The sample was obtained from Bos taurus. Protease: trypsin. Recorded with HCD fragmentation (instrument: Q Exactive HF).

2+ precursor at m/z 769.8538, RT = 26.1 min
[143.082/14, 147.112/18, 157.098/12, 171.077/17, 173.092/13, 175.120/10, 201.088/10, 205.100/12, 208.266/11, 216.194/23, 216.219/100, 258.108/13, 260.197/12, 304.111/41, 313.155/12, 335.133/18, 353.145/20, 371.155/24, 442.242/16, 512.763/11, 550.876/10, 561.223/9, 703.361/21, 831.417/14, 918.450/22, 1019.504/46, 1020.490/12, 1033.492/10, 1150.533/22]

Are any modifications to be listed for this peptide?
No modifications to list.

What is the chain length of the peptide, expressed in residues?
Length: 14 residues.

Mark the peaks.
{"147.112": "y1", "173.092": "a2", "201.088": "b2", "260.197": "y2", "371.155": "b4-H2O", "703.361": "y6", "831.417": "y7", "918.450": "y8", "1019.504": "y9", "1150.533": "y10"}

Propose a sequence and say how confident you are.
1. EASTMTSQAENEIK (near certain, 99%)

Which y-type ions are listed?
y1, y2, y6, y7, y8, y9 and y10.

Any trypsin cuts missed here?
There are none.